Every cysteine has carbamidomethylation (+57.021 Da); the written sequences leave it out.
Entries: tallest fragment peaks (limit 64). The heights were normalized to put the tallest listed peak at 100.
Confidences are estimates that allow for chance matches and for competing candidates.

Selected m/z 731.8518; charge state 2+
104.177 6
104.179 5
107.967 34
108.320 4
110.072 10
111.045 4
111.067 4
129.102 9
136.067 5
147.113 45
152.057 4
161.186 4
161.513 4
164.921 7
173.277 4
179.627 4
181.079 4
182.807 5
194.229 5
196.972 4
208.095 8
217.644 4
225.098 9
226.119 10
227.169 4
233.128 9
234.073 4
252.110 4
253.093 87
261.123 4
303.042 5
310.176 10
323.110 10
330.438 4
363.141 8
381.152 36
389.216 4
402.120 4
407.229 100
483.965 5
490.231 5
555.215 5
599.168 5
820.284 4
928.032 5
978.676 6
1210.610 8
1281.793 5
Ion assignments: 407.229 -> y3; 253.093 -> b2; 147.113 -> y1; 381.152 -> b3; 110.072 -> imm H; 310.176 -> y2; 129.102 -> y1-H2O; 233.128 -> internal PY-CO; 225.098 -> a2; 1210.610 -> y11; 363.141 -> b3-H2O; 555.215 -> b5; 389.216 -> y3-H2O; 261.123 -> internal PY
First choice: DHQSSPYAAVPYK
Confidence: 99%
Chemical formula: C66H95N17O21; Calculated mass: 1461.6888 Da; Intensity explained: 63%; Backbone bonds with an ion: 6 of 12; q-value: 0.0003; Protein's organism: Mus musculus; Stretches of unproven order: D1-H2, P6-V10

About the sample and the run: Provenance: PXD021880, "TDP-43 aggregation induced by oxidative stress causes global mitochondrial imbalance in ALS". Taxonomy: Mus musculus. Peptides were produced with trypsin as the protease. Run on Q Exactive HF. Peaks come from MaxQuant's processed lists, in which most multiply charged fragments are given as 1+.